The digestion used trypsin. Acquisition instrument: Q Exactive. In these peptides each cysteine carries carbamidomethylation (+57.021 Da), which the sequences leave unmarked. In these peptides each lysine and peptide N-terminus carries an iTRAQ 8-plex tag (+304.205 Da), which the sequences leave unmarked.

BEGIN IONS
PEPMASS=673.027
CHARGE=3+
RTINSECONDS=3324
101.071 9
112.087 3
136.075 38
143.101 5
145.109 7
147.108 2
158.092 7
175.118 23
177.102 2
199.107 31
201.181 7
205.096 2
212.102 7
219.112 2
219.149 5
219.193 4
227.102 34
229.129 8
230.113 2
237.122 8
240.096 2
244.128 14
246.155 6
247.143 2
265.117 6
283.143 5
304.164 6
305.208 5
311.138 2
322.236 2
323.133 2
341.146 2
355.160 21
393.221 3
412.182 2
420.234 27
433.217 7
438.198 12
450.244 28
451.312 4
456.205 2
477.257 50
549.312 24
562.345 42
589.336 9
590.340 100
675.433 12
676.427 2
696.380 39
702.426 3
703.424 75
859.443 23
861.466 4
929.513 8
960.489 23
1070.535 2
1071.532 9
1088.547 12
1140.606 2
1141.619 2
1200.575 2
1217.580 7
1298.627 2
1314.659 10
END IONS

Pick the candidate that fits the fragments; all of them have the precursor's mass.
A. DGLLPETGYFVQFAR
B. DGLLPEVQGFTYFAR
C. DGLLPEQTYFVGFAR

Chosen: C (DGLLPEQTYFVGFAR). Matched b and y ions per candidate: 11 for A, 11 for B and 15 for C.

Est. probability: 99%
Assignments: {"101.071": "Q immonium", "112.087": "R-NH3 immonium", "136.075": "Y immonium", "158.092": "y1-NH3", "175.118": "y1", "177.102": "GF-CO internal", "199.107": "PE-CO internal", "205.096": "GF internal", "212.102": "QT-H2O internal", "219.112": "FA internal", "219.149": "FV-CO internal", "227.102": "PE internal", "229.129": "y2-NH3", "230.113": "QT internal", "237.122": "TY-CO internal", "246.155": "y2", "247.143": "FV internal", "265.117": "TY internal", "283.143": "YF-CO internal", "304.164": "FVG internal", "305.208": "tag ion", "311.138": "YF internal", "355.160": "PEQ internal", "393.221": "y3", "412.182": "TYF internal", "420.234": "b1", "433.217": "y4-NH3", "450.244": "y4", "456.205": "PEQT internal", "477.257": "b2", "549.312": "y5", "562.345": "a3", "590.340": "b3", "675.433": "a4", "696.380": "y6", "703.424": "b4", "859.443": "y7", "929.513": "b6", "960.489": "y8", "1070.535": "y9-H2O", "1071.532": "y9-NH3", "1088.547": "y9", "1140.606": "b8-H2O", "1141.619": "b8-H2O M+1", "1200.575": "y10-NH3", "1217.580": "y10"}